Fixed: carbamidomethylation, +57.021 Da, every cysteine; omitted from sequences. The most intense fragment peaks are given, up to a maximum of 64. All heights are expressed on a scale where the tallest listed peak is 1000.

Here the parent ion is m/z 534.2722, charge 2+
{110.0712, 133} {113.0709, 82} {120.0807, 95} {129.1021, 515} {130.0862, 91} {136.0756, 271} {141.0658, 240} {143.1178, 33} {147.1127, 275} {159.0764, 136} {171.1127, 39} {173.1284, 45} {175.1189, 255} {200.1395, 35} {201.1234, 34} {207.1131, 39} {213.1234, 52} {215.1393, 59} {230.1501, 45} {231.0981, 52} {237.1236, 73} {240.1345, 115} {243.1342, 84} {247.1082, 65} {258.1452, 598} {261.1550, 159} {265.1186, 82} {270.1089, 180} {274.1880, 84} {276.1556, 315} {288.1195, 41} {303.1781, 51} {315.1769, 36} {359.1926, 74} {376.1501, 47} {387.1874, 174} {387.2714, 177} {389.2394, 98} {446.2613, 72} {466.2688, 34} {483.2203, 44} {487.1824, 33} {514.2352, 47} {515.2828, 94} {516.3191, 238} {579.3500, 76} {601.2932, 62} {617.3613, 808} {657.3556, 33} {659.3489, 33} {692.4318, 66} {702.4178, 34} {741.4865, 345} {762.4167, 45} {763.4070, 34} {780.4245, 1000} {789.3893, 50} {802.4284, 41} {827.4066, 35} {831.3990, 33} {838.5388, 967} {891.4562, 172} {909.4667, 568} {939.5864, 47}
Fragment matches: 175.1189 (y1), 274.1880 (y2), 387.2714 (y3), 516.3191 (y4), 617.3613 (y5), 780.4245 (y6), 909.4667 (y7), 159.0764 (b2), 288.1195 (b3), 762.4167 (y6-H2O), 891.4562 (y7-H2O), 141.0658 (b2-H2O), 270.1089 (b3-H2O), 215.1393 (int(EL-CO)), 231.0981 (int(TE)), 237.1236 (int(YT-CO)), 243.1342 (int(EL)), 247.1082 (int(YT-H2O)), 265.1186 (int(YT)), 136.0756 (Y immonium)
Possible sequences:
1. GTEYTELVR [high]
Molecular formula: C46H74N12O17
Calculated monoisotopic mass: 1066.5295 Da
Precursor mass error: +0.3 ppm
Bond coverage: 7 of 8
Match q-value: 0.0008
Observed mass: 1066.530 Da

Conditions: enzyme=trypsin. Instrument: Orbitrap Exploris 480.